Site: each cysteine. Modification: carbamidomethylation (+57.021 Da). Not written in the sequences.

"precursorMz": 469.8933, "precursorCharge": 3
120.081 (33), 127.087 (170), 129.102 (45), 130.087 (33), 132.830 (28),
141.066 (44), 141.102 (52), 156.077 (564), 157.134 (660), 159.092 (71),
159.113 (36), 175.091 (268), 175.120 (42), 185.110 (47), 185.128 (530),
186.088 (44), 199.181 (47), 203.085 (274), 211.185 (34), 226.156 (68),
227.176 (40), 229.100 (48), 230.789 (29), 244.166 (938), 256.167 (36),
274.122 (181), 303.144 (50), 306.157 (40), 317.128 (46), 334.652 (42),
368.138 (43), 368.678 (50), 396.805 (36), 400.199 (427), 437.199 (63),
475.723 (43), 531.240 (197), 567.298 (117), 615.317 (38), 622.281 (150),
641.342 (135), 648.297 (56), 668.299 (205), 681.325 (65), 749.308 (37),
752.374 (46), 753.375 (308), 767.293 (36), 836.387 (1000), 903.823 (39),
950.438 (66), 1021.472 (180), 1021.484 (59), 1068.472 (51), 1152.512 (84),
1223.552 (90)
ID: LAAMANPAHMPFH
Reliability: near certain, 99%
Chemical formula: C63H94N18O15S2
Intensity explained: 63%
Neutral mass: 1406.658 Da
Residues whose order the peaks leave open: L1-A2, P7-A8
Assignments: 156.077 y1, 303.144 y2, 400.199 y3, 531.240 y4, 668.299 y5, 334.652 y5^2, 836.387 y7, 950.438 y8, 475.723 y8^2, 1021.472 y9, 1152.512 y10, 1223.552 y11, 185.128 b2, 256.167 b3, 157.134 a2, 175.091 AM-CO internal, 186.088 AN internal, 203.085 AM internal, 229.100 MP internal, 274.122 AAM internal, 306.157 PAH internal, 317.128 MAN internal, 437.199 PAHM internal, 120.081 immonium F

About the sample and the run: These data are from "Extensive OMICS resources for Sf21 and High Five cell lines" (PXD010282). Species listed for the study: Spodoptera frugiperda and Trichoplusia ni. Recorded for this sample: strain: High Five; material: cells; extract: tryptic peptides, high pH reversed-phase prefractionated; method: MaxQuant Andromeda peak list, HCD FTMS. Digestion was done with trypsin. Peaks come from MaxQuant's processed lists, in which most multiply charged fragments are given as 1+.